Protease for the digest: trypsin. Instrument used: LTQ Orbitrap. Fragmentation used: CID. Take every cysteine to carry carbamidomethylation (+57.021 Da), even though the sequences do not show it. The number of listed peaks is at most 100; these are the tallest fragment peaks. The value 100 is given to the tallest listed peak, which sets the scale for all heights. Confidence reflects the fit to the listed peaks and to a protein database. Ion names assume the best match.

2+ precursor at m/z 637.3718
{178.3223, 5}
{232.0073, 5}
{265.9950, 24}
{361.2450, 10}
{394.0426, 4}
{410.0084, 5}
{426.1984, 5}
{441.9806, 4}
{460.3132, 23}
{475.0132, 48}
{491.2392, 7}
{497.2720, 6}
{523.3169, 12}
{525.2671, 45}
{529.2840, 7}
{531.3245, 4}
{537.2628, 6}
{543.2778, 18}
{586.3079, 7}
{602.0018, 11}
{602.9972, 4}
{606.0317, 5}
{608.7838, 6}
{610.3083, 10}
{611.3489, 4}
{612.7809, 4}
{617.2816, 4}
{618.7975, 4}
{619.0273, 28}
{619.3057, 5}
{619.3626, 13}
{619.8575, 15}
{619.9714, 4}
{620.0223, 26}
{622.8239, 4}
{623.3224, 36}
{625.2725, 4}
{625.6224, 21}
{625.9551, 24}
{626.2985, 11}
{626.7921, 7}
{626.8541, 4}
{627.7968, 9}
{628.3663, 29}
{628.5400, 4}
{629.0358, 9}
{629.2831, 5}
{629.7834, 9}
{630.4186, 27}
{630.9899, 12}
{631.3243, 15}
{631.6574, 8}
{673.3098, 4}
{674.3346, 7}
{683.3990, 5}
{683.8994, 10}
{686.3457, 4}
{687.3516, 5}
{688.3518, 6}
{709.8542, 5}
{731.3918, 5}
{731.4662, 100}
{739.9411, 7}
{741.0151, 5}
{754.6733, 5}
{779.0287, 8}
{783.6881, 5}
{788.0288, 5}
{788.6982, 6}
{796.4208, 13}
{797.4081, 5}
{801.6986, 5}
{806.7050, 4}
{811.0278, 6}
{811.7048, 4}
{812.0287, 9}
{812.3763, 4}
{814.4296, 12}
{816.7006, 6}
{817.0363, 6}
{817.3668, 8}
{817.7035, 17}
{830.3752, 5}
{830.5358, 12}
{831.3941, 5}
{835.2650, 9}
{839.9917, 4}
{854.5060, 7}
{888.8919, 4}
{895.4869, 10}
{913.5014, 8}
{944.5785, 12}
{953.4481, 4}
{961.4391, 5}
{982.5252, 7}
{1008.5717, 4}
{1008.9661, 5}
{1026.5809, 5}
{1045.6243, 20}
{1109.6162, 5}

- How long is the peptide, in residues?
  12 residues.

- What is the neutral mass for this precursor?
  From (m/z − 1.00728) × 2 we get 1272.729 Da.

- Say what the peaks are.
  y3 361.25; y4 460.31; y6 630.42; y7 731.47; y8 830.54; y9 944.58; y10 1045.62; y10++ 523.32; b5 543.28; b8 814.43; b9 913.50; b10 1026.58; b4-H2O 426.20; b5-H2O 525.27; b8-H2O 796.42; b8-NH3 797.41; b9-H2O 895.49; b10-H2O 1008.57; b11-H2O 1109.62; parent-H2O++ 628.37

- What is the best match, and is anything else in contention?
  1. EVTNVTGIVLTK - 99%

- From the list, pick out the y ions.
  y3, y4, y6, y7, y8, y9 and y10.

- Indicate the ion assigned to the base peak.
  The peak at m/z 731.4662 is y7: the last 7 residues (TGIVLTK), charge 1+.

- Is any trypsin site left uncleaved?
  No missed sites.